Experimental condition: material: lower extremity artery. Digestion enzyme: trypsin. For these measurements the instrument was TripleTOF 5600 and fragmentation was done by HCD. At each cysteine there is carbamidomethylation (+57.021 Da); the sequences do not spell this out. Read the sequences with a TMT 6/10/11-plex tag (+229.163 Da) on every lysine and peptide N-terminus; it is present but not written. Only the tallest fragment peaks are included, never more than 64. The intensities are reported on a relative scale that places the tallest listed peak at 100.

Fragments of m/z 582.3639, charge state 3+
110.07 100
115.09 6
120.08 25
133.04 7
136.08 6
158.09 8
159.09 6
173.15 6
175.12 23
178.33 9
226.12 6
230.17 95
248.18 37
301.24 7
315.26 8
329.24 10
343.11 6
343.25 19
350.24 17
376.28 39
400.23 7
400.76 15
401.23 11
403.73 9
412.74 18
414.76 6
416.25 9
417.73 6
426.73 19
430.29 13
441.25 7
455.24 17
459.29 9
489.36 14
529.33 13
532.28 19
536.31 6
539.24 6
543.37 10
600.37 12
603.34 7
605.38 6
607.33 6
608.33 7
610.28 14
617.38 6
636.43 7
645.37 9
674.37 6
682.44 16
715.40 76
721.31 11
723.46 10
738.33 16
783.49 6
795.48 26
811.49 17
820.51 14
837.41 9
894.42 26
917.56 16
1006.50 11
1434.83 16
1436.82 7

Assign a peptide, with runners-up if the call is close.
VTLREPPSFIK
Estimated confidence: almost certain, 99%

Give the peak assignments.
120.08: F immonium; 230.17: tag ion; 301.24: a1; 329.24: b1; 350.24: b4^2; 376.28: y1; 414.76: b5^2; 430.29: b2; 459.29: y6^2; 489.36: y2; 543.37: b3; 636.43: y3; 682.44: b4-NH3; 723.46: y4; 811.49: b5-NH3; 820.51: y5; 917.56: y6
Another precursor seems to contribute: LWADHGVQACFGR, 3+, precursor 582.63. Ions: 175.12: y1; 529.33: b2; 539.24: y4; 600.37: b3; 610.28: y5; 715.40: b4; 738.33: y6; 837.41: y7; 894.42: y8